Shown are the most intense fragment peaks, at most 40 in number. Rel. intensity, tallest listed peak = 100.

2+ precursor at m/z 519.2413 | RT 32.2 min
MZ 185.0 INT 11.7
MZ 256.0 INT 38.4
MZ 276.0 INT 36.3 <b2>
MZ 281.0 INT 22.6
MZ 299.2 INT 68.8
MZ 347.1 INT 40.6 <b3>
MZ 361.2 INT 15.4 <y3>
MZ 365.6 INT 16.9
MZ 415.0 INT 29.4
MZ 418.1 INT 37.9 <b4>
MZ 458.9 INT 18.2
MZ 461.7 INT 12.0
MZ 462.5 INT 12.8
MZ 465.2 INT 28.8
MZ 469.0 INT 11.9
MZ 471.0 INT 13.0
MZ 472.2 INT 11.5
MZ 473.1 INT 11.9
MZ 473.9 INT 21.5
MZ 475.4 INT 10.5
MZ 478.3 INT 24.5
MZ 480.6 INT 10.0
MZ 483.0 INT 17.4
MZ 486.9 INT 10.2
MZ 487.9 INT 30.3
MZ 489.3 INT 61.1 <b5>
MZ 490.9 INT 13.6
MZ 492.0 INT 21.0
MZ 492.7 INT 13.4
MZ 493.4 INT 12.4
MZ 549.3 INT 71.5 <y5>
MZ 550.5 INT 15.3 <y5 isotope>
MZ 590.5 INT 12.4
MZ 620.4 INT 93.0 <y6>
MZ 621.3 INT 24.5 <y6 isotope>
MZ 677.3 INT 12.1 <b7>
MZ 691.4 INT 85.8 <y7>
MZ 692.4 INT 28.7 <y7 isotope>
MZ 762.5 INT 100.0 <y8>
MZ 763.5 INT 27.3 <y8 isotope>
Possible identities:
1. DC(+57.02)AAAGMTLK: 99%
Modified residues: carbamidomethylation on C2; Error: -0.1 ppm; Explained intensity: 56%; Observed mass: 1036.468 Da; Residues the ladder does not order: D1-C2, G6-M7, T8-K10

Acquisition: This one is from Gallus gallus. The protease here was trypsin. Spectrometer: LTQ Orbitrap Velos. Fragment tolerance: 0.5 m/z.